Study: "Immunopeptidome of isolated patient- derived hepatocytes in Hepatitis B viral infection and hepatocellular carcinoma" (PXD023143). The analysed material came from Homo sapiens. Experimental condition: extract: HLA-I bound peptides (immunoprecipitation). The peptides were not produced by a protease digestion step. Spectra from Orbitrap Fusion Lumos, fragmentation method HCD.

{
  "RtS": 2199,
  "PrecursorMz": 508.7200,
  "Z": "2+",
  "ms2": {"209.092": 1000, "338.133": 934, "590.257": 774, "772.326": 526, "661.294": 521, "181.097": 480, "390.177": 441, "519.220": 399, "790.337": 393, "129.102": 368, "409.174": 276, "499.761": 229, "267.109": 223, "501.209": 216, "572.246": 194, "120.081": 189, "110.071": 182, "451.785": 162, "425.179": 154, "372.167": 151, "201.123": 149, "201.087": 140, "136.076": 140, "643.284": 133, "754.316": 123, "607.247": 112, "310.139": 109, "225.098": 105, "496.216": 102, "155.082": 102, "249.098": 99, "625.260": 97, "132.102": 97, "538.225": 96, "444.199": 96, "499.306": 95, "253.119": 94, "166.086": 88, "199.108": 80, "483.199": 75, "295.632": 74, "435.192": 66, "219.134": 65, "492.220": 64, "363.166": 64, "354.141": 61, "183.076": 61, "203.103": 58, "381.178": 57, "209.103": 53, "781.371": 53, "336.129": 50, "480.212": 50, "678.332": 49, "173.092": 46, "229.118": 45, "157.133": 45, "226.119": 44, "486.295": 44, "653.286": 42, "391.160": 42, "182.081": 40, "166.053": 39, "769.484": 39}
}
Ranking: {"EPEAAEHSF": "high"}
Mods: none
Molecular formula: C44H61N11O17
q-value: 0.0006
Organism: Homo sapiens
Observed mass: 1015.425 Da
Stretches of unproven order: none
Fragment assignments: 110.07 Imm-H; 120.08 Imm-F; 166.09 y1; 173.09 internal-EA-CO; 183.08 internal-EA-H2O; 199.11 a2; 201.09 internal-EA; 209.09 b2-H2O; 225.10 internal-HS; 249.10 internal-EH-H2O; 253.12 y2; 267.11 internal-EH; 295.63 y5++; 336.13 internal-EHS-H2O; 338.13 b3-H2O; 354.14 internal-EHS; 372.17 y3-H2O; 390.18 y3; 409.17 b4-H2O; 425.18 internal-AEHS; 435.19 y8-H2O++; 444.20 y8++; 480.21 b5-H2O; 501.21 y4-H2O; 519.22 y4; 572.25 y5-H2O; 590.26 y5; 643.28 y6-H2O; 661.29 y6; 772.33 y7-H2O; 790.34 y7